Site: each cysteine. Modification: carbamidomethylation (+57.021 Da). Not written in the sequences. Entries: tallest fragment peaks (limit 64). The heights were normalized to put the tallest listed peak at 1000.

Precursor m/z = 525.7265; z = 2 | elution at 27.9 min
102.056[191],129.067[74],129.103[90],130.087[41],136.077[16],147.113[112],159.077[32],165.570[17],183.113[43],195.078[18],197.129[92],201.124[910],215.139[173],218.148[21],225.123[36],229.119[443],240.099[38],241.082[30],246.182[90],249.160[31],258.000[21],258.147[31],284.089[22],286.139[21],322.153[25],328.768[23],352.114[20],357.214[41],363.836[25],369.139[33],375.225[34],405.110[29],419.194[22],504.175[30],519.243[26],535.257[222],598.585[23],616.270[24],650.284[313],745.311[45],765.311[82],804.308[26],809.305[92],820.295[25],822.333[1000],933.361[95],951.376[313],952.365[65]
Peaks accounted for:
147.113 y1
246.182 y2
375.225 y3
535.257 y4
650.284 y5
765.311 y6
822.333 y7
951.376 y8
229.119 b2
286.139 b3
129.103 y1-H2O
130.087 y1-NH3
357.214 y3-H2O
933.361 y8-H2O
201.124 a2
258.147 a3
405.110 internal N(+0.98)CE
504.175 internal N(+0.98)CEV
102.056 imm. E
Candidate: VEGDN(+0.98)CEVK
Posterior probability: 99%
Formula: C41H67N11O19S
Calculated monoisotopic mass: 1049.4335 Da
Source protein: Cation-independent mannose-6-phosphate receptor (IGF2R, P11717)
Position in protein: 1222-1230

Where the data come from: This one is from Homo sapiens. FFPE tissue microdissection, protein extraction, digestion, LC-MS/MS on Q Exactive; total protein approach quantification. Experimental condition: material: colorectal tissue, microdissected cells (FFPE); clinical group: adenoma. The protease used was trypsin. Ions fragmented via HCD.